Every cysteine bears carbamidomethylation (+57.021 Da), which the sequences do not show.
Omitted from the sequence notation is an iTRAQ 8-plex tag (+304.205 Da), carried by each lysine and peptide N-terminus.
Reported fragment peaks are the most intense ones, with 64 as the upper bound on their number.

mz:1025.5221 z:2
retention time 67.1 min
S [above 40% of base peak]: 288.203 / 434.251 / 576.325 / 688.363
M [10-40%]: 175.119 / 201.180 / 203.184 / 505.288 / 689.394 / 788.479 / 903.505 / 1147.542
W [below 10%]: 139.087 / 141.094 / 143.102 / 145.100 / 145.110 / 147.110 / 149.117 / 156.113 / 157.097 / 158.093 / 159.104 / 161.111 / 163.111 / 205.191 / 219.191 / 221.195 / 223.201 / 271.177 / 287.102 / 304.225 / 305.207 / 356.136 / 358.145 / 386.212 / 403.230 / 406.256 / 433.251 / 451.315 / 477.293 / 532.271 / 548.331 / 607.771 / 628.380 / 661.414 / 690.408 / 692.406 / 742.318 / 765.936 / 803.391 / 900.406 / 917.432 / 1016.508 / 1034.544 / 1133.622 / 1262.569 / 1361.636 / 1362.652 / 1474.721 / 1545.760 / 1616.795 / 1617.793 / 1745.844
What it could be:
  EAALVDMVNDGVEDLR, probability 0.99
Molecular formula: C79[13C]7H144N23[15N]O31S
Intensity explained: 71%
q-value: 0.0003
Observed mass: 2049.030 Da
Residues whose order the peaks leave open: G11-V12
Peak annotations: {"int(GV)": 157.097, "y1-17": 158.093, "y1": 175.119, "y2-17": 271.177, "y2": 288.203, "y3": 403.230, "a1": 406.256, "b1": 434.251, "a2": 477.293, "b2": 505.288, "y4": 532.271, "a3": 548.331, "b3": 576.325, "y6": 688.363, "b5": 788.479, "y7": 803.391, "y8-17": 900.406, "b6": 903.505, "y8": 917.432, "y9": 1016.508, "b7": 1034.544, "b8": 1133.622, "y10": 1147.542, "y11": 1262.569, "y12": 1361.636, "y13": 1474.721, "y14": 1545.760, "y15": 1616.795, "y15 isotope": 1617.793}

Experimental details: The material is from Sus scrofa domesticus. Experimental condition: run type: fraction series; strain: Duroc x Landrace x Large White crossbred; material: longissimus dorsi skeletal muscle; multiplexed diets: control (1.31% lysine), lysine deficiency (0.83% lysine), lysine rescue, pooled reference; fraction: 8. Digestion was done with trypsin. Peptides were fragmented with HCD and the spectra were recorded on Orbitrap Fusion.